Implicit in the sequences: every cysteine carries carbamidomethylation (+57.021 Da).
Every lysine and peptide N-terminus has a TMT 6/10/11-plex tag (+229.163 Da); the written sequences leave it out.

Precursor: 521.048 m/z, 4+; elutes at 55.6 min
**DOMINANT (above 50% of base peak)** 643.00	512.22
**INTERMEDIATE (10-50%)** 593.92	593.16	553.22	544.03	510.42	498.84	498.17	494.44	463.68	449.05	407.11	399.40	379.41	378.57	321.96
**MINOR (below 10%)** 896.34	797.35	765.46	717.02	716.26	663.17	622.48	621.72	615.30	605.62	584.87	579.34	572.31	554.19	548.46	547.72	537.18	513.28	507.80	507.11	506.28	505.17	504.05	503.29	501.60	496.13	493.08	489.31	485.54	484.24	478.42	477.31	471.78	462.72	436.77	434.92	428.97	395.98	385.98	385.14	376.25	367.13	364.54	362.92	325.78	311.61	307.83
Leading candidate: HWPFVVVN[+0.9840]DAGRPK [firm]
Molecular formula: C92[13C]8H151N23[15N]2O23; Monoisotopic mass: 2080.1624 Da; Bonds covered: 7 of 13; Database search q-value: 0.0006; Measured neutral mass: 2080.163 Da; Order not shown by the fragments: P3-F4, N8-P13
Explained peaks:
376.25,y1
494.44,y7²⁺
544.03,y8²⁺
593.16,y9²⁺
643.00,y10²⁺
510.42,y12³⁺
367.13,b1
553.22,b2
797.35,b4
399.40,b4²⁺
449.05,b5²⁺
498.17,b6²⁺
554.19,b2 iso1

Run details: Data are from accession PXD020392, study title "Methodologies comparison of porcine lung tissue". Sample organism: Sus scrofa domesticus. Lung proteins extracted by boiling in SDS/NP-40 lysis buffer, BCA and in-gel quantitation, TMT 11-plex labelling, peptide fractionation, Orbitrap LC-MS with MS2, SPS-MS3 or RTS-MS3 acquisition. The enzyme used for digestion was trypsin. Recorded with CID fragmentation (instrument: Orbitrap Fusion Lumos). MS2 resolution: low (0.5 m/z tolerance).